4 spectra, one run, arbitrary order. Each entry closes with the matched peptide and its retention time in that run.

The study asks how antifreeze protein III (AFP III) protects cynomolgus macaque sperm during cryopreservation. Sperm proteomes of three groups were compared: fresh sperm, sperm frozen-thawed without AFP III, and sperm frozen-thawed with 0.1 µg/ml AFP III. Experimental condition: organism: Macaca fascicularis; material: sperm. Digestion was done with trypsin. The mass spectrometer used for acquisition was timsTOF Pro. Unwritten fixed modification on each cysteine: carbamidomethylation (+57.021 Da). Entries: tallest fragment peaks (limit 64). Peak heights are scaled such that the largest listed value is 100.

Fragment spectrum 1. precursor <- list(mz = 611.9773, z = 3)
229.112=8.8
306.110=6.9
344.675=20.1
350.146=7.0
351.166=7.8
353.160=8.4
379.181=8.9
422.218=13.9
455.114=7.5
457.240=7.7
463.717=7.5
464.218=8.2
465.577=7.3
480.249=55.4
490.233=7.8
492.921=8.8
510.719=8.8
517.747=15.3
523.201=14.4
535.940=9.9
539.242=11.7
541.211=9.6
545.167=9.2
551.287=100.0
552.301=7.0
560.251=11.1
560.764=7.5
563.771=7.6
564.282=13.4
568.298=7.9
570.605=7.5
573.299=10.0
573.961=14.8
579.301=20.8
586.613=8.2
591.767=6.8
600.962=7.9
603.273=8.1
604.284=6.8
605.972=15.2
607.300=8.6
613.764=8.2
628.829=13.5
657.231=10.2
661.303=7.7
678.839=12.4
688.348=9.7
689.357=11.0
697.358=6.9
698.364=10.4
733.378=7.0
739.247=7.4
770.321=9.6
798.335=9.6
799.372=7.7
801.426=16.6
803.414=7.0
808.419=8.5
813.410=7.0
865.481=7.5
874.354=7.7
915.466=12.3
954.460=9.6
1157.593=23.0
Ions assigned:
m/z 344.68: y6++
m/z 464.22: int PQTH
m/z 480.25: y4
m/z 551.29: y5
m/z 560.25: b5-H2O
m/z 573.96: y15+++
m/z 579.30: y10++
m/z 605.97: parent-H2O+++
m/z 628.83: y11++
m/z 688.35: y6
m/z 697.36: y12++
m/z 801.43: y7
m/z 915.47: y8
m/z 1157.59: y10
Candidates:
- NPQTHVIENLHAAAYR - 99%
Retention time: 35.1 min

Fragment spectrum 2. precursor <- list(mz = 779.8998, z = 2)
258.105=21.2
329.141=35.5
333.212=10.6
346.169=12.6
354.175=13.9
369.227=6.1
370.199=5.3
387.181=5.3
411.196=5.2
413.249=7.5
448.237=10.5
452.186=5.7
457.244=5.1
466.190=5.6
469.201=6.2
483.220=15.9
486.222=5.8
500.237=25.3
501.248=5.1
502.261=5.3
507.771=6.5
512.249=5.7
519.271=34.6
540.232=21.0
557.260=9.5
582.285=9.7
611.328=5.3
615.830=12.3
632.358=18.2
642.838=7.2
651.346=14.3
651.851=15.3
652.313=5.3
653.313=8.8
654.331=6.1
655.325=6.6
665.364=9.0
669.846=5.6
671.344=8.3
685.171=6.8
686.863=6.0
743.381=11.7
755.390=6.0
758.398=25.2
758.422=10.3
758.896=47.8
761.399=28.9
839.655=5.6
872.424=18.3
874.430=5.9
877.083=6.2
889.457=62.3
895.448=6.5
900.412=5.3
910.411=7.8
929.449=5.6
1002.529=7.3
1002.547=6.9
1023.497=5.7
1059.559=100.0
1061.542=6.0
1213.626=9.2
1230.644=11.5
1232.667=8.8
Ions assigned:
m/z 258.11: b3
m/z 329.14: b4
m/z 333.21: y3
m/z 387.18: int IADS
m/z 448.24: y4
m/z 483.22: b5-NH3
m/z 500.24: b5
m/z 512.25: b10-NH3++
m/z 519.27: y5
m/z 540.23: b6-NH3
m/z 557.26: b6
m/z 615.83: y11++
m/z 632.36: y6
m/z 642.84: y12-NH3++
m/z 651.35: y12++
m/z 651.85: y12++ 13C
m/z 653.31: b7-NH3
m/z 686.86: y13++
m/z 743.38: y7-H2O
m/z 761.40: y7
m/z 872.42: y8-NH3
m/z 889.46: y8
m/z 910.41: b9-NH3
m/z 1002.55: y9
m/z 1023.50: b10-NH3
m/z 1059.56: y10
m/z 1213.63: y11-NH3
m/z 1230.64: y11
Candidates:
- DAAAK(+43.01)GIQEIADSVK - 90%
Retention time: 49.7 min

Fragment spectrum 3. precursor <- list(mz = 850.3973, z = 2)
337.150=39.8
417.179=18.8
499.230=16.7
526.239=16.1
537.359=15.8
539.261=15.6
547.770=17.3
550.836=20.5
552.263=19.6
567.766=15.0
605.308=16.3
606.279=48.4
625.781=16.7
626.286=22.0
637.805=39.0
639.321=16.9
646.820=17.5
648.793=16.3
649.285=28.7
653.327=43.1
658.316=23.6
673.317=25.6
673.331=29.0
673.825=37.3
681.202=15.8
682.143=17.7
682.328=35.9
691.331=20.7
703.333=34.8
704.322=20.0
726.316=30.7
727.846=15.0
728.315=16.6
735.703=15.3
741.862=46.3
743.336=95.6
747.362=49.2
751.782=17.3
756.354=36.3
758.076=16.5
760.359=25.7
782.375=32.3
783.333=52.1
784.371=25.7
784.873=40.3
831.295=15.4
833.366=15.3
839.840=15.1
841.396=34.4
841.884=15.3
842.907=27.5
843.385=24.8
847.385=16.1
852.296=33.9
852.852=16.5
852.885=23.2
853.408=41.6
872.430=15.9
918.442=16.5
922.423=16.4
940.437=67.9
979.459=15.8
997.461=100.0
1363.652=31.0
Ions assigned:
m/z 337.15: y3
m/z 499.23: b10++
m/z 547.77: b11++
m/z 606.28: y6
m/z 637.81: b13-H2O++
m/z 646.82: b13++
m/z 653.33: b6
m/z 673.33: b14-H2O++
m/z 682.33: b14++
m/z 703.33: y7
m/z 743.34: y15++
m/z 760.36: y8
m/z 782.38: b7
m/z 784.37: b16++
m/z 784.87: b16++ 13C
m/z 841.40: parent-H2O++
m/z 841.88: parent-NH3++
m/z 847.39: y9
m/z 853.41: b8
m/z 922.42: b9-H2O
m/z 940.44: b9
m/z 979.46: b10-H2O
m/z 997.46: b10
m/z 1363.65: b14
Candidates:
- LTPGHFEASGPPTAFGN - 99%
Retention time: 37.2 min

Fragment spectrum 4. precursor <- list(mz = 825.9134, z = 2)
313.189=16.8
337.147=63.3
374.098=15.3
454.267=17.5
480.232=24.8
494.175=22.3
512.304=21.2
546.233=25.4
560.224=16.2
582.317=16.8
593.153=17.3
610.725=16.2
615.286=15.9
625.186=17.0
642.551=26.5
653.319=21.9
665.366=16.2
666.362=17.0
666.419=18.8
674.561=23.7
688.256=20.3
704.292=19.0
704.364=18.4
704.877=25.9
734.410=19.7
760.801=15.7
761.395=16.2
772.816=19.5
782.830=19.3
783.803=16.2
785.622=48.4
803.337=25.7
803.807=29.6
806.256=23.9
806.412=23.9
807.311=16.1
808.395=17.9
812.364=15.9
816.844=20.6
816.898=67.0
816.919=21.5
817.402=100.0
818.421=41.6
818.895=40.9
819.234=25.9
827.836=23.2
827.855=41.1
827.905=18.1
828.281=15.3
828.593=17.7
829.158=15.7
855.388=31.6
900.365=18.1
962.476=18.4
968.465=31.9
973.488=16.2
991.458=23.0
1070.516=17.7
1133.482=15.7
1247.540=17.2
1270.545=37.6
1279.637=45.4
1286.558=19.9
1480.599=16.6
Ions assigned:
m/z 512.30: int PLTLS
m/z 582.32: b5
m/z 653.32: y5
m/z 665.37: b6-H2O
m/z 704.36: y12++
m/z 761.40: y13++
m/z 816.92: parent-H2O++
m/z 817.40: parent-NH3++
m/z 855.39: y7
m/z 968.47: y8
m/z 1279.64: y11
Candidates:
- ENKPLTLSDYQTNK - 99%
Retention time: 17.6 min